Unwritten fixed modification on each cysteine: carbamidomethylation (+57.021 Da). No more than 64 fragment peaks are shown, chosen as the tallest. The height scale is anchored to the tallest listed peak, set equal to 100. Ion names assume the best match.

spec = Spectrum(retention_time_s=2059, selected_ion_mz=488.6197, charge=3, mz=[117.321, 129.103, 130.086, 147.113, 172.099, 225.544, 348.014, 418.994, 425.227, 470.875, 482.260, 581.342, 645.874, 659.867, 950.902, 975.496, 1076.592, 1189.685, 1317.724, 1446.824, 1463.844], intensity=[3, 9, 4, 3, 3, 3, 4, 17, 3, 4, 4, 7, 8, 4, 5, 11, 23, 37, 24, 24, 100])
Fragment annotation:
ion	m/z
y1 +K	147.11
b8^2	482.26
b9 +L	1076.59
b10 +L	1189.69
b11 +Q	1317.72
y1-H2O	129.10
y1-NH3	130.09
p	1463.84
Potential peptides:
- RAQPPQRELLQK: probable, 90%
Modified residues: none
Molecular formula: C63H110N22O18
Precursor error: +0.3 ppm
Matched intensity: 68%
Cleavages seen: 4 of 11
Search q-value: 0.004
Neutral mass: 1462.837 Da
Order not shown by the fragments: R1-E8

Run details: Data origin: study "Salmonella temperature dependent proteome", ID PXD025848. Species sampled: Salmonella enterica subsp. enterica serovar Typhimurium str. 14028S. Sample details: strain: 14028s (NCTC 12023); genotype: wild type; material: whole cell lysate; treatment: growth temperature 20 °C; medium: LB medium. The sample was digested using trypsin. Recorded on Q Exactive.